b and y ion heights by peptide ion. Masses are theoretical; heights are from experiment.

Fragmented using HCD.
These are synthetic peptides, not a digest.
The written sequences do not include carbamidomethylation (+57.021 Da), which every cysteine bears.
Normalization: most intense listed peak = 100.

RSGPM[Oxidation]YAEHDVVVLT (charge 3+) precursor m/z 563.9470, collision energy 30
120.07 26 y1
233.15 13 y2
273.13 1 b5²⁺
523.23 5 b9²⁺
545.25 3 b5
580.74 66 b10²⁺
630.28 99 b11²⁺
679.81 100 b12²⁺
708.31 2 b6
729.35 25 b13²⁺
779.35 1 b7
785.89 1 b14²⁺
908.39 3 b8

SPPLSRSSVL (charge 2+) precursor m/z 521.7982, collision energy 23
132.10 4 y1
185.09 35 b2
231.17 2 y2
282.14 3 b3
395.23 3 b4
406.72 4 b8²⁺
429.76 30 y8²⁺
456.25 17 b9²⁺
478.28 28 y9²⁺
561.34 1 y5
638.36 1 b6
648.37 7 y6
761.45 6 y7
812.43 5 b8
858.50 100 y8
911.49 7 b9

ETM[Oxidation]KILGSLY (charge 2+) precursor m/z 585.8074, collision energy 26
182.08 100 y1
231.10 6 b2
295.17 41 y2
378.13 2 b3
382.20 6 y3
438.73 9 b8²⁺
439.22 20 y4
470.76 2 y8²⁺
495.27 7 b9²⁺
506.23 2 b4
521.29 5 y9²⁺
552.30 12 y5
619.31 10 b5
665.39 3 y6
732.40 21 b6
789.42 3 b7
793.48 10 y7
876.45 31 b8
940.52 13 y8
989.53 26 b9

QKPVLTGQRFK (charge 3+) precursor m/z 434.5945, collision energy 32
147.11 16 y1
294.18 5 y2
318.18 7 y5²⁺
368.71 21 y6²⁺
425.25 18 y7²⁺
450.28 8 y3
474.78 11 y8²⁺
523.31 66 y9²⁺
578.34 15 y4
635.36 78 y5
736.41 100 y6
849.49 90 y7
948.56 25 y8

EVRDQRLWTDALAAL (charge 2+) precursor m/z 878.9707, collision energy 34
132.10 5 y1
203.14 7 y2
229.12 2 b2
274.18 1 y3
385.22 5 b3
500.25 39 b4
542.29 4 b8²⁺
592.81 4 b9²⁺
628.30 5 b5
650.33 100 b10²⁺
685.84 12 b11²⁺
742.39 18 b12²⁺
764.92 2 y13²⁺
777.90 19 b13²⁺
784.41 2 b6
813.42 14 b14²⁺
814.45 27 y14²⁺
1257.69 21 y11
1372.72 4 y12

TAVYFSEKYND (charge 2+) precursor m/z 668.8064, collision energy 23
134.04 3 y1
173.09 89 b2
248.09 12 y2
272.16 89 b3
411.15 4 y3
435.22 20 b4
533.23 5 y8²⁺
539.25 9 y4
582.29 12 b5
582.76 11 y9²⁺
602.29 4 b10²⁺
668.29 12 y5
669.32 19 b6
755.32 56 y6
902.39 89 y7
926.46 3 b8
1065.45 100 y8
1089.53 16 b9
1164.52 31 y9

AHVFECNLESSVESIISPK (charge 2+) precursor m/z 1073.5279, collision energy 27
209.10 86 b2
244.17 43 y2
308.17 100 b3
331.20 57 y3
444.28 29 y4
455.24 29 b4
584.28 29 b5
644.40 14 y6
744.31 14 b6
773.44 14 y7
971.44 14 b8
1038.01 29 y18²⁺
1046.57 43 y10
1100.48 14 b9
1175.62 43 y11
1288.70 14 y12
1402.74 14 y13
1562.77 43 y14
1691.82 29 y15
1815.86 29 b16
1838.88 71 y16
1937.95 29 y17

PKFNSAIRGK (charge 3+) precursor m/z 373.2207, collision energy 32
147.11 21 y1
204.13 13 y2
226.15 24 b2
287.65 3 b5²⁺
316.20 4 y6²⁺
360.24 26 y3
373.22 21 b3
446.75 9 y8²⁺
473.32 100 y4
487.27 3 b4
544.36 59 y5
631.39 75 y6
745.43 71 y7
892.50 46 y8

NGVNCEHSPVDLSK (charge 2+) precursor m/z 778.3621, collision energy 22
147.11 17 y1
172.07 11 b2
234.14 35 y2
271.14 28 b3
347.23 72 y3
462.26 22 y4
605.25 28 b11²⁺
643.30 100 y11²⁺
658.38 48 y6
692.83 22 y12²⁺
705.31 20 b13²⁺
721.34 46 y13²⁺
745.41 46 y7
811.32 33 b7
882.47 35 y8
898.35 57 b8
1011.51 20 y9
1171.54 35 y10
1209.50 65 b11
1285.58 39 y11
1322.58 63 b12
1409.61 24 b13